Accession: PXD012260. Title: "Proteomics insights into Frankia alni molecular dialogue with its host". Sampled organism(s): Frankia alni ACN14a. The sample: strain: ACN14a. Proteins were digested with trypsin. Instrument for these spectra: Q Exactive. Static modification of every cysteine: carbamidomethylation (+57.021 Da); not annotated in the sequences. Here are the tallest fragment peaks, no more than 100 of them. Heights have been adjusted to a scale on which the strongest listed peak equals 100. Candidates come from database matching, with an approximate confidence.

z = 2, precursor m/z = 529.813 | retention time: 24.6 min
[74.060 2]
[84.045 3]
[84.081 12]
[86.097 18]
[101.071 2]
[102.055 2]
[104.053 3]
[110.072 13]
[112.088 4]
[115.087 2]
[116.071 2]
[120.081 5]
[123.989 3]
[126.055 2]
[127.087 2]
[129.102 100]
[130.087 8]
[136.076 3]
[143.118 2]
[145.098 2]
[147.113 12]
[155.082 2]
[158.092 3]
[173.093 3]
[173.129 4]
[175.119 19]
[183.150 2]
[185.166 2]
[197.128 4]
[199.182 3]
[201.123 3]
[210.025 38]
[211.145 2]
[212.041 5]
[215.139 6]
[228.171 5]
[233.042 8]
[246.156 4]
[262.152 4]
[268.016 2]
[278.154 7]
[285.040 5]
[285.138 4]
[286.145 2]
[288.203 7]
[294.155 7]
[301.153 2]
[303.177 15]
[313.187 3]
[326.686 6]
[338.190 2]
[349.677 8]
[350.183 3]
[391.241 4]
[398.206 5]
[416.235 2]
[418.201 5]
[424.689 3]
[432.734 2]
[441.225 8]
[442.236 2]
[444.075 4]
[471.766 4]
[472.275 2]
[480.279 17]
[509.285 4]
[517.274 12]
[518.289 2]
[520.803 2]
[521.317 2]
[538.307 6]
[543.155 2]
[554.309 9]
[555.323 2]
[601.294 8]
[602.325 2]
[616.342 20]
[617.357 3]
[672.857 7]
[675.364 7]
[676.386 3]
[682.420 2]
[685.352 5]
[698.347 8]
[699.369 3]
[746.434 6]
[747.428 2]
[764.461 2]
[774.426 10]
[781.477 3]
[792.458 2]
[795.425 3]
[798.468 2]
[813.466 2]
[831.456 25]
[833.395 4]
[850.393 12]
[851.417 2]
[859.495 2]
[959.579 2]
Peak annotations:
- y1 +K, 147.113
- y2 +M, 278.154
- y3 +L, 391.241
- y4 +F, 538.307
- y5 +H, 675.364
- y5^2, 338.190
- y6 +V, 774.426
- y7 +G, 831.456
- y7^2, 416.235
- y8^2 +K, 480.279
- b2 +VK, 228.171
- b5 +GVH, 521.317
- b7 +FL, 781.477
- y1-18, 129.102
- y1-17, 130.087
- y8-17^2, 471.766
- b2-17, 211.145
- p-18^2, 520.803
- int(GVH), 294.155
- int(GVHF), 441.225
- K-17 immonium, 84.081
- L/I immonium, 86.097
- M immonium, 104.053
- H immonium, 110.072
- F immonium, 120.081
Ranking: {"VKGVHFLMK": "99%"}
PTMs: none
Calculated monoisotopic mass: 1057.6107 Da
Backbone bonds with an ion: 8 of 8
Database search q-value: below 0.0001
Protein: Dihydrolipoyl dehydrogenase (lpd, Q0RJR2)
Protein positions: 80-88
Taxon: Frankia alni
Neutral mass: 1057.611 Da
Residues the ladder does not order: none